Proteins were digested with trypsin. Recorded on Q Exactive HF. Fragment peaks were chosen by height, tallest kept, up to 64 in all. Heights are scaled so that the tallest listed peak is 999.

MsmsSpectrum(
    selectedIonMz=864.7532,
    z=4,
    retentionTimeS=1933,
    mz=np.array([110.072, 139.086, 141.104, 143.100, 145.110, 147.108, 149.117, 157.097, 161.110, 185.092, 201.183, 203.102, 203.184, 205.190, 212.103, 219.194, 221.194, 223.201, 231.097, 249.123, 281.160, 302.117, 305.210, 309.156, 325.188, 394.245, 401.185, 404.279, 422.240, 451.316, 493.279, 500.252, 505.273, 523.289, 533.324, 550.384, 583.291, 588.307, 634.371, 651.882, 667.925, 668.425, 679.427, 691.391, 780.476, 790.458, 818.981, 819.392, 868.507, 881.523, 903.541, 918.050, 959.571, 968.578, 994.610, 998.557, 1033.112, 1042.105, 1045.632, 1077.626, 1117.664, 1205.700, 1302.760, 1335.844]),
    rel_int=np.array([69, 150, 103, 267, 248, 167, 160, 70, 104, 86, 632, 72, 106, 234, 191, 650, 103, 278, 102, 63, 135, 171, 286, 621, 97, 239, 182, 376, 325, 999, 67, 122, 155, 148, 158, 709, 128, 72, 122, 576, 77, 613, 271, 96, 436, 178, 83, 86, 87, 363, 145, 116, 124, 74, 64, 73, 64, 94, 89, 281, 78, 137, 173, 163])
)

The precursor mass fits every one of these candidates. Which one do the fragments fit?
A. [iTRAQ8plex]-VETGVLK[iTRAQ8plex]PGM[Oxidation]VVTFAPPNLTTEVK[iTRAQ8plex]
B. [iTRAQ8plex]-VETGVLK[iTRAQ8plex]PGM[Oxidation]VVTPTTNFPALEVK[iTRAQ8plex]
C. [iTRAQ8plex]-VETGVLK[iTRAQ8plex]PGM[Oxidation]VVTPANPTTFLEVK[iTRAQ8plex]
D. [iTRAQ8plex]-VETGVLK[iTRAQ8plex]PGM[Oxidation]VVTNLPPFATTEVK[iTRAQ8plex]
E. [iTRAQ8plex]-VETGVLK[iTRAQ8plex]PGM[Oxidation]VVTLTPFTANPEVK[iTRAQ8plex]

It is A, [iTRAQ8plex]-VETGVLK[iTRAQ8plex]PGM[Oxidation]VVTFAPPNLTTEVK[iTRAQ8plex]. Matched b and y fragment ions: 23 for A, 15 for B, 15 for C, 17 for D and 15 for E.

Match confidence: 0.98
Labelled peaks: 451.32: y1 +K[iTRAQ8plex] | 550.38: y2 +V | 679.43: y3 +E | 780.48: y4 +T | 881.52: y5 +T | 994.61: y6 +L | 1205.70: y8 +PN | 1302.76: y9 +P | 651.88: y9^2+ | 404.28: b1 +[iTRAQ8plex]-V | 533.32: b2 +E | 634.37: b3 +T | 691.39: b4 +G | 790.46: b5 +V | 903.54: b6 +L | 1335.84: b7 +K[iTRAQ8plex] | 668.43: b7^2+ | 818.98: b10^2+ +PGM[Oxidation] | 868.51: b11^2+ +V | 918.05: b12^2+ +V | 968.58: b13^2+ +T | 1042.11: b14^2+ +F | 1077.63: b15^2+ +A | 959.57: b13-H2O^2+ | 1033.11: b14-H2O^2+ | 157.10: int GV | 185.09: int TT-H2O | 203.10: int TT | 212.10: int PN | 231.10: int ET | 249.12: int TF | 302.12: int PGM[Oxidation] | 309.16: int PPN | 325.19: int PNL | 401.19: int PGM[Oxidation]V | 422.24: int PPNL | 500.25: int PGM[Oxidation]VV | 523.29: int PPNLT | 305.21: cleaved tag